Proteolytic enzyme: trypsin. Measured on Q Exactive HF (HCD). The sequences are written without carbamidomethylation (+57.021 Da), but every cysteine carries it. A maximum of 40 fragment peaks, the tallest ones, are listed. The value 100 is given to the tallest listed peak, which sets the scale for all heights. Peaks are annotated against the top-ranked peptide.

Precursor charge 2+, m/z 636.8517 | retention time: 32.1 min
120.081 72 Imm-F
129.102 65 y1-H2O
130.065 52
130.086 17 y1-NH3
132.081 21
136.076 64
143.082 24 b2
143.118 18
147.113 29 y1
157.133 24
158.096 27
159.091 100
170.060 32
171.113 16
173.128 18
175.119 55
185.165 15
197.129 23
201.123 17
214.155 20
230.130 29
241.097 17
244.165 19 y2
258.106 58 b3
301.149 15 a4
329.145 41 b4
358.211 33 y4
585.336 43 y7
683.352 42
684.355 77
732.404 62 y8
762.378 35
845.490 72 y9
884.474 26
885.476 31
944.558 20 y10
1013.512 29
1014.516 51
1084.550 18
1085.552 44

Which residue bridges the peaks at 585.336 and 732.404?
Between the peaks lies a gap of 147.068, matching phenylalanine (F), for which the residue mass is 147.068.

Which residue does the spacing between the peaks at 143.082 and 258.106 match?
It works out to 115.024, which fits aspartate (D) (residue mass 115.027).

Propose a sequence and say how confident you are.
{"AADAVLFGAVGGPK": 0.99}

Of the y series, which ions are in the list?
y1, y2, y4, y7, y8, y9 and y10.